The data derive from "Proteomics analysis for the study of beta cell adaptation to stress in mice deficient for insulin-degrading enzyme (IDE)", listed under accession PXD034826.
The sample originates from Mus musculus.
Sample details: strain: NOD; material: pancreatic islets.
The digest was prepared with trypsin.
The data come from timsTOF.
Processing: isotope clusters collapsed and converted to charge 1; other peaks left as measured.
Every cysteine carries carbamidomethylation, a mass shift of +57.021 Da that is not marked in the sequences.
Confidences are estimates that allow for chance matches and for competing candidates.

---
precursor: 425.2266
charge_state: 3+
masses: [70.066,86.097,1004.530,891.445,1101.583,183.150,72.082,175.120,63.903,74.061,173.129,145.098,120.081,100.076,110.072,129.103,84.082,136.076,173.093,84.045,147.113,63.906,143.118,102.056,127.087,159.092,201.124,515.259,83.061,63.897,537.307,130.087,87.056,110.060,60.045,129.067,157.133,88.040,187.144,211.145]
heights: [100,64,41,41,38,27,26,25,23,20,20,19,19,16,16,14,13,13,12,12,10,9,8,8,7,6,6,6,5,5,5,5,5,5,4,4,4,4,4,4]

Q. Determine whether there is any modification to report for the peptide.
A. Negative.

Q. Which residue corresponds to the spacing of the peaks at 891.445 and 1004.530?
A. Difference 113.085, in line with leucine or isoleucine (L/I) (residue mass 113.084).

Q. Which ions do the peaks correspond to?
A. Imm-P 70.066, Imm-L/I 86.097, y8+ 1004.530, y7+ 891.445, y9+ 1101.583, int(PL-CO) 183.150, y1+ 175.120, Imm-T 74.061, a2+ 145.098, Imm-Y 136.076, b2+ 173.093, Imm-Q-NH3 84.045, y4+ 515.259, Imm-D 88.040, int(PL) 211.145

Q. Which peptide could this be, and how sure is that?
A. ATPLGYRPQDR [98%]